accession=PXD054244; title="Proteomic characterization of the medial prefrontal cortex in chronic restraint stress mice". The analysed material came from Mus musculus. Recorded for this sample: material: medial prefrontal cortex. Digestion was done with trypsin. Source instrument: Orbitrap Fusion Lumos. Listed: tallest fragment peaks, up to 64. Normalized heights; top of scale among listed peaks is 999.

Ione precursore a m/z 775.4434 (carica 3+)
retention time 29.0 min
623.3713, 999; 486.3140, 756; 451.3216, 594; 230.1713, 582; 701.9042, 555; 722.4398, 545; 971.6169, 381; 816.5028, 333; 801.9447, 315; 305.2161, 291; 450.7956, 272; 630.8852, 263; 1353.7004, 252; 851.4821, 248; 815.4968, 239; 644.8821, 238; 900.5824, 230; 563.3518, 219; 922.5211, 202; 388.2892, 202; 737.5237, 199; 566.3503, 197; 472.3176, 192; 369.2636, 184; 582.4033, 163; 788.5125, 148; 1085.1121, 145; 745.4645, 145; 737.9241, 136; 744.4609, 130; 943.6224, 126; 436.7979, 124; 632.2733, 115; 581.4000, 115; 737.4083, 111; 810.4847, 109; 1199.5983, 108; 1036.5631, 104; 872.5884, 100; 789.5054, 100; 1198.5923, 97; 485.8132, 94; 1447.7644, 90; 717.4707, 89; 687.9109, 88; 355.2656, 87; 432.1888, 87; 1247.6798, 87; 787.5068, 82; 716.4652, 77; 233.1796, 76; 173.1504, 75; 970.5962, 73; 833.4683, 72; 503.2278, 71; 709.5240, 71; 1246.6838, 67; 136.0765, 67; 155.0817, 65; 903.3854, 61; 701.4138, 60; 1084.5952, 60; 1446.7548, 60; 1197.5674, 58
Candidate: (+304.21)-K(+304.21)YAPGYNAEVGDK(+304.21) (prob. 99%)
Monoisotopic mass: 2323.2994 Da; Explained intensity: 62%; Backbone bonds with an ion: 11 of 12; Order not shown by the fragments: P4-G5
Peaks accounted for: y1 at 451.3216, y2 at 566.3503, y3 at 623.3713, y4 at 722.4398, y5 at 851.4821, y6 at 922.5211, y7 at 1036.5631, y10 at 1353.7004, b1 at 737.5237, b1++ at 369.2636, b2 at 900.5824, b2++ at 450.7956, b3 at 971.6169, b3++ at 486.3140, b5++ at 563.3518, b6++ at 644.8821, b7++ at 701.9042, b9++ at 801.9447, y5-H2O at 833.4683, a1 at 709.5240, a2 at 872.5884, a3 at 943.6224, int(PG) at 155.0817, int(PGYN) at 432.1888, int(PGYNA) at 503.2278, int(PGYNAE) at 632.2733, Y immonium at 136.0765, intact tag at 305.2161